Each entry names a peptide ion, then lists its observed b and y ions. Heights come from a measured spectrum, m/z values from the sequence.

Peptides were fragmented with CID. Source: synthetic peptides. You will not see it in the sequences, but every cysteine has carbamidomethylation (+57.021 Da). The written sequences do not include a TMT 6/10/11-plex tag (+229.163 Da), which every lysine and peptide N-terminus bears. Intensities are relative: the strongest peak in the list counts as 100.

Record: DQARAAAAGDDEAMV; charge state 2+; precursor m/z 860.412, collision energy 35
• 345.197: 12 "b1"
• 449.206: 2 "y4"
• 457.256: 2 "b7++"
• 473.256: 2 "b2"
• 492.775: 2 "b8++"
• 521.286: 2 "b9++"
• 544.293: 3 "b3"
• 578.799: 68 "b10++"
• 588.769: 1 "y12++"
• 636.312: 100 "b11++"
• 700.394: 44 "b4"
• 736.282: 86 "y7"
• 771.431: 6 "b5"
• 801.873: 75 "b14++"
• 807.319: 2 "y8"
• 842.468: 20 "b6"
• 913.505: 5 "b7"
• 984.542: 5 "b8"
• 1041.564: 1 "b9"
• 1156.591: 4 "b10"
• 1247.568: 2 "y13"
• 1271.618: 2 "b11"
• 1375.627: 7 "y14"
• 1400.660: 1 "b12"
• 1471.698: 4 "b13"

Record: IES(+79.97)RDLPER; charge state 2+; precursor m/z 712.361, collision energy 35
• 304.162: 1 "y2"
• 343.254: 3 "b1"
• 401.214: 11 "y3"
• 472.297: 16 "b2"
• 512.257: 2 "b6++"
• 514.298: 100 "y4"
• 541.237: 5 "y8++"
• 625.305: 7 "b8++"
• 629.325: 7 "y5"
• 639.295: 3 "b3"
• 785.426: 4 "y6"
• 795.396: 4 "b4"
• 910.423: 71 "b5"
• 952.425: 9 "y7"
• 1023.507: 9 "b6"
• 1081.467: 1 "y8"
• 1249.603: 8 "b8"

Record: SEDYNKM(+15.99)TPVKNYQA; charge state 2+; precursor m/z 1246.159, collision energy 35
• 561.272: 60 "b3"
• 852.478: 60 "y5"
• 966.027: 80 "y12++"
• 999.053: 60 "b11++"
• 1023.540: 60 "y13++"
• 1048.599: 100 "y7"
• 1056.074: 60 "b12++"
• 1137.606: 60 "b13++"
• 1149.646: 40 "y8"
• 1195.636: 40 "b6"
• 1201.635: 100 "b14++"
• 1443.719: 20 "b8"

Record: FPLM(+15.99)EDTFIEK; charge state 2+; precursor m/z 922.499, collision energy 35
• 376.276: 40 "y1"
• 377.239: 91 "b1"
• 474.291: 3 "b2"
• 505.318: 37 "y2"
• 587.375: 14 "b3"
• 618.402: 27 "y3"
• 629.315: 1 "y8++"
• 734.411: 35 "b4"
• 765.471: 23 "y4"
• 863.453: 9 "b5"
• 866.518: 100 "y5"
• 978.480: 38 "b6"
• 981.545: 27 "y6"
• 1079.528: 5 "b7"
• 1110.588: 19 "y7"
• 1226.596: 8 "b8"
• 1257.623: 7 "y8"
• 1339.681: 10 "b9"
• 1370.708: 2 "y9"
• 1467.760: 85 "y10"
• 1468.723: 61 "b10"

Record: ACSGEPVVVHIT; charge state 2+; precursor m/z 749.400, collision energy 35
• 370.208: 7 "y3"
• 469.277: 3 "y4"
• 568.345: 2 "y5"
• 633.329: 100 "b10++"
• 689.871: 48 "b11++"
• 734.334: 9 "b5"
• 764.466: 2 "y7"
• 930.455: 7 "b7"
• 1029.524: 13 "b8"
• 1128.592: 32 "b9"

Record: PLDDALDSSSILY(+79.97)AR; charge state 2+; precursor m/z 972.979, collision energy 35
• 327.223: 1 "b1"
• 440.307: 13 "b2"
• 445.213: 3 "y7++"
• 488.729: 8 "y8++"
• 489.186: 26 "y3"
• 546.242: 4 "y9++"
• 555.334: 81 "b3"
• 602.270: 22 "y4"
• 638.303: 19 "y11++"
• 670.361: 100 "b4"
• 695.816: 10 "y12++"
• 715.354: 16 "y5"
• 741.398: 30 "b5"
• 753.330: 15 "y13++"
• 802.386: 33 "y6"
• 809.872: 20 "y14++"
• 854.482: 58 "b6"
• 889.418: 23 "y7"
• 976.450: 10 "y8"
• 1056.541: 25 "b8"
• 1091.477: 22 "y9"
• 1143.573: 22 "b9"
• 1204.561: 22 "y10"
• 1230.605: 19 "b10"
• 1275.598: 68 "y11"
• 1343.689: 15 "b11"
• 1390.625: 51 "y12"
• 1456.773: 18 "b12"
• 1505.652: 12 "y13"
• 1618.736: 6 "y14"
• 1699.803: 5 "b13"
• 1770.840: 12 "b14"

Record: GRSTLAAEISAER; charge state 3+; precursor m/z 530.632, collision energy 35
• 175.119: 16 "y1"
• 287.192: 3 "b1"
• 304.162: 6 "y2"
• 316.190: 9 "b4++"
• 372.732: 6 "b5++"
• 375.199: 12 "y3"
• 388.201: 3 "y7++"
• 408.250: 12 "b6++"
• 423.719: 6 "y8++"
• 443.293: 9 "b2"
• 443.769: 22 "b7++"
• 462.231: 38 "y4"
• 480.261: 9 "y9++"
• 508.290: 88 "b8++"
• 564.832: 28 "b9++"
• 575.315: 28 "y5"
• 608.348: 44 "b10++"
• 631.372: 9 "b4"
• 643.867: 44 "b11++"
• 652.352: 6 "y12++"
• 704.357: 19 "y6"
• 708.388: 100 "b12++"
• 744.457: 3 "b5"
• 775.394: 19 "y7"
• 815.494: 3 "b6"
• 846.432: 16 "y8"
• 1015.573: 3 "b8"

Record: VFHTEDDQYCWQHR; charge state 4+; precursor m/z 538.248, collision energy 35
• 175.119: 8 "y1"
• 307.187: 19 "b3++"
• 312.178: 30 "y2"
• 313.662: 12 "y4++"
• 329.239: 6 "b1"
• 357.710: 19 "b4++"
• 393.677: 14 "y5++"
• 398.170: 1 "y8+++"
• 422.232: 19 "b5++"
• 436.512: 3 "y9+++"
• 440.236: 55 "y3"
• 475.208: 22 "y6++"
• 476.307: 34 "b2"
• 479.745: 15 "b6++"
• 513.209: 15 "y11+++"
• 558.895: 7 "y12+++"
• 596.751: 15 "y8++"
• 601.288: 100 "b8++"
• 607.918: 3 "y13+++"
• 613.366: 20 "b3"
• 626.316: 98 "y4"
• 654.265: 29 "y9++"
• 659.291: 20 "b13+++"
• 682.820: 30 "b9++"
• 714.414: 2 "b4"
• 718.786: 29 "y10++"
• 762.835: 19 "b10++"
• 769.310: 50 "y11++"
• 786.346: 36 "y5"
• 843.456: 2 "b5"
• 855.875: 3 "b11++"
• 911.374: 6 "y13++"
• 919.904: 2 "b12++"
• 949.410: 3 "y6"
• 1073.510: 1 "b7"

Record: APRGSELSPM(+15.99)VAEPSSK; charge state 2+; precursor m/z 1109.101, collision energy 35
• 376.276: 8 "y1"
• 463.308: 6 "y2"
• 550.340: 2 "y3"
• 554.361: 3 "b3"
• 611.383: 2 "b4"
• 636.334: 1 "b10++"
• 647.393: 100 "y4"
• 698.415: 2 "b5"
• 721.387: 1 "b12++"
• 776.435: 12 "y5"
• 785.908: 4 "b13++"
• 827.457: 17 "b6"
• 832.424: 7 "y14++"
• 834.435: 2 "b14++"
• 847.472: 18 "y6"
• 877.951: 1 "b15++"
• 910.475: 2 "y15++"
• 921.467: 4 "b16++"
• 940.541: 11 "b7"
• 946.541: 7 "y7"
• 959.001: 18 "y16++"
• 1027.573: 23 "b8"
• 1093.576: 6 "y8"
• 1190.629: 16 "y9"
• 1271.661: 3 "b10"
• 1277.661: 7 "y10"
• 1370.730: 9 "b11"
• 1390.745: 12 "y11"
• 1441.767: 13 "b12"
• 1570.810: 66 "b13"
• 1606.820: 1 "y13"
• 1663.841: 4 "y14"
• 1754.894: 2 "b15"
• 1841.927: 6 "b16"
• 1916.995: 3 "y16"

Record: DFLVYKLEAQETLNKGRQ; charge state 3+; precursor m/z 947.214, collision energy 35
• 345.197: 19 "b1"
• 492.266: 15 "b2"
• 523.319: 11 "y7++"
• 587.841: 2 "y8++"
• 605.350: 15 "b3"
• 612.873: 18 "b6++"
• 669.415: 17 "b7++"
• 687.389: 23 "y10++"
• 704.418: 22 "b4"
• 717.457: 13 "y4"
• 733.937: 57 "b8++"
• 751.910: 4 "y11++"
• 769.455: 11 "b9++"
• 808.452: 7 "y12++"
• 831.500: 6 "y5"
• 833.484: 42 "b10++"
• 867.481: 9 "b5"
• 898.006: 100 "b11++"
• 987.081: 10 "y13++"
• 1005.072: 3 "b13++"
• 1045.632: 13 "y7"
• 1062.093: 6 "b14++"
• 1068.613: 33 "y14++"
• 1118.147: 25 "y15++"
• 1174.674: 21 "y8"
• 1224.739: 7 "b6"
• 1240.722: 9 "b15++"
• 1248.223: 32 "y17++"
• 1269.233: 11 "b16++"
• 1302.733: 5 "y9"
• 1337.823: 4 "b7"
• 1347.283: 3 "b17++"
• 1373.770: 16 "y10"
• 1466.866: 9 "b8"
• 1502.812: 5 "y11"
• 1537.903: 4 "b9"
• 1615.896: 4 "y12"
• 1665.962: 2 "b10"
• 1795.004: 2 "b11"

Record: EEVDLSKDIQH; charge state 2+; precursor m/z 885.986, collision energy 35
• 359.213: 4 "b1"
• 397.219: 2 "y3"
• 435.256: 3 "y5++"
• 488.255: 8 "b2"
• 512.246: 2 "y4"
• 587.324: 6 "b3"
• 630.366: 3 "b7++"
• 642.361: 2 "y9++"
• 687.879: 32 "b8++"
• 702.351: 36 "b4"
• 706.883: 1 "y10++"
• 744.422: 14 "b9++"
• 808.451: 100 "b10++"
• 815.435: 7 "b5"
• 869.504: 13 "y5"
• 902.467: 2 "b6"
• 956.536: 5 "y6"
• 1069.620: 25 "y7"
• 1184.647: 6 "y8"
• 1259.725: 2 "b7"
• 1283.716: 4 "y9"
• 1374.752: 9 "b8"
• 1412.758: 2 "y10"
• 1487.836: 5 "b9"
• 1615.894: 8 "b10"

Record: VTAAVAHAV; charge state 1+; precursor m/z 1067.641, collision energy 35
• 329.239: 2 "b1"
• 430.286: 4 "b2"
• 501.323: 14 "b3"
• 567.325: 2 "y6"
• 572.361: 41 "b4"
• 638.362: 2 "y7"
• 671.429: 67 "b5"
• 739.410: 8 "y8"
• 742.466: 100 "b6"
• 879.525: 77 "b7"
• 950.562: 96 "b8"